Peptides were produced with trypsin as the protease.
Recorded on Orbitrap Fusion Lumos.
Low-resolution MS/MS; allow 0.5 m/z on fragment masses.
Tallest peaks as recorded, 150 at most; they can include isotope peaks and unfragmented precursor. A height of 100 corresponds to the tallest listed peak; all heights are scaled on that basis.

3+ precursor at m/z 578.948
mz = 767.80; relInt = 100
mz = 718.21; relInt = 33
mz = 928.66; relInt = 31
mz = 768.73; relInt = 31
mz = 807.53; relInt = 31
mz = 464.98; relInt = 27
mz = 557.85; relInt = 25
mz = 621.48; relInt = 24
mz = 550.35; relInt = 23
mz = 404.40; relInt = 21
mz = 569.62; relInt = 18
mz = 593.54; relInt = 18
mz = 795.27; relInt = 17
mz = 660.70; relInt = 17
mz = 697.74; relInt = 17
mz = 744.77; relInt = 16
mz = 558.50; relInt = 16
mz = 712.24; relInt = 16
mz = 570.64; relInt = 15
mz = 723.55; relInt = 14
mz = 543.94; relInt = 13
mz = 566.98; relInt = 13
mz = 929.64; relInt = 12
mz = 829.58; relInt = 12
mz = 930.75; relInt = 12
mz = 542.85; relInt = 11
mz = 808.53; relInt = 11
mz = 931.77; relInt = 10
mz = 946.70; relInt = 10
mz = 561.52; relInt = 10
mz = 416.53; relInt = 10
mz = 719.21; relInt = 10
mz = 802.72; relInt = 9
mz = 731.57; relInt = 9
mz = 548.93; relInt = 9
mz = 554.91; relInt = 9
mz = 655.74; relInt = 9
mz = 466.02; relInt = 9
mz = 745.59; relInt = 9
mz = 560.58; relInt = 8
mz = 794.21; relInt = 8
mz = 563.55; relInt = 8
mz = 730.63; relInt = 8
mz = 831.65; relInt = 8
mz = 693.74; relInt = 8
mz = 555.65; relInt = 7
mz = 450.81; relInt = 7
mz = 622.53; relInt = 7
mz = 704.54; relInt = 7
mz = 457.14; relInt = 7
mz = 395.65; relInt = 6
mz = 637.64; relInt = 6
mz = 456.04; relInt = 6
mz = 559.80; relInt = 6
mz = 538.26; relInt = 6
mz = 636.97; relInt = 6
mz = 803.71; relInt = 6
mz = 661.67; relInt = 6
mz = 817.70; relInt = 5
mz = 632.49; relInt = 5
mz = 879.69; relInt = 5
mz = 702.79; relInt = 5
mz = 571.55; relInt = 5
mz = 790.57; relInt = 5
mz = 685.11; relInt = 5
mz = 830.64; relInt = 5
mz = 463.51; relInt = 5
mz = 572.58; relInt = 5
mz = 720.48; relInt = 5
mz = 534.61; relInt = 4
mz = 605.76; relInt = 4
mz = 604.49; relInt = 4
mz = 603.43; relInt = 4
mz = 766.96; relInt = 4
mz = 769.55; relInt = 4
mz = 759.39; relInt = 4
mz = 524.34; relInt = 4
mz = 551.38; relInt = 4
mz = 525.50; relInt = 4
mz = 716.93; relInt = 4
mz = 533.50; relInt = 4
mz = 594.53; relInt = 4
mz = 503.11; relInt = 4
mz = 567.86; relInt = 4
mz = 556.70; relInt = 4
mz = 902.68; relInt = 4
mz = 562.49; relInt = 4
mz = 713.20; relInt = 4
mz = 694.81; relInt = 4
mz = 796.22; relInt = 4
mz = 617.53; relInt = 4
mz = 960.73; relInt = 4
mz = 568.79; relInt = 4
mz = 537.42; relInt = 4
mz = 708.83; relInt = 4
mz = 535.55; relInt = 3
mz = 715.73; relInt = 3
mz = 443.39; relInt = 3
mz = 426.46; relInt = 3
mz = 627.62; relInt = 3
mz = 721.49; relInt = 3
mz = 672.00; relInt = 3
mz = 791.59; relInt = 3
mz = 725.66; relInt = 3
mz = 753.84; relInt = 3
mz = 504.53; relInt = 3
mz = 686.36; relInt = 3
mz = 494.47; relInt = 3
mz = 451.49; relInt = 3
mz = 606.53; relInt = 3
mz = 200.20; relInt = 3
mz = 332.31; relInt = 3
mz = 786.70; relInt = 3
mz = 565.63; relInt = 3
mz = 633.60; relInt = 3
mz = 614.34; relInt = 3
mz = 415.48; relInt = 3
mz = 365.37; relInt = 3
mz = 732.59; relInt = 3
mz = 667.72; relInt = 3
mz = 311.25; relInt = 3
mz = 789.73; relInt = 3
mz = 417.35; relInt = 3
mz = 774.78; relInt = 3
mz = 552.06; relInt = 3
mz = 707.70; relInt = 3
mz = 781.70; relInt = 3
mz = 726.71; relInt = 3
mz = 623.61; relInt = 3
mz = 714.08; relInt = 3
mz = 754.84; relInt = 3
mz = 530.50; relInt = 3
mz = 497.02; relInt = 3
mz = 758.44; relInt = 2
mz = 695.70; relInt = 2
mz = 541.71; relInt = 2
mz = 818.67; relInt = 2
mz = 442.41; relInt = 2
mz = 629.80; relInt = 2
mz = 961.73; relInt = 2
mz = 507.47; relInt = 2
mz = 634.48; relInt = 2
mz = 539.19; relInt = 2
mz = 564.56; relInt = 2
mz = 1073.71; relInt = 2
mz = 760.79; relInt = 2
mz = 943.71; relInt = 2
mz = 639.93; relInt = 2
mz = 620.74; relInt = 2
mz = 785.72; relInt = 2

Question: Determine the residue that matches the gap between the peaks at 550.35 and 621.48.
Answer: Measured gap 71.13 versus residue mass 71.04: a match to alanine (A).

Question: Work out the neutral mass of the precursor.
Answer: 1733.822 Da, the result of (m/z minus 1.00728) times 3.

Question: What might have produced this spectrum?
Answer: GAHVVYSDVWASMGQK
Estimated confidence: very strong
Close rivals: none in contention

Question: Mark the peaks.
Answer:
332.31 → y3
365.37 → b4
404.40 → y7²⁺
464.98 → b9²⁺
548.93 → b10-H2O²⁺
550.35 → y5
551.38 → y5 isotope
554.91 → y10²⁺
557.85 → b10²⁺
593.54 → b11²⁺
621.48 → y6
622.53 → y6 isotope
795.27 → b15²⁺ or y14-H2O²⁺
807.53 → y7
808.53 → y7 isotope
829.58 → b8
830.64 → b8 isotope
928.66 → b9
929.64 → b9 isotope

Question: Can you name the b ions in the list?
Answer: b4, b8, b9, b10 and b11.

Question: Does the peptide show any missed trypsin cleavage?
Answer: No site was missed.

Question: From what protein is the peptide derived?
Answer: ornithine carbamoyltransferase (SELMODRAFT_184194, D8SZY7), residues 274 to 289 (shared; other genes: 1).

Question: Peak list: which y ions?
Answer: y3, y5, y6, y7 and y10.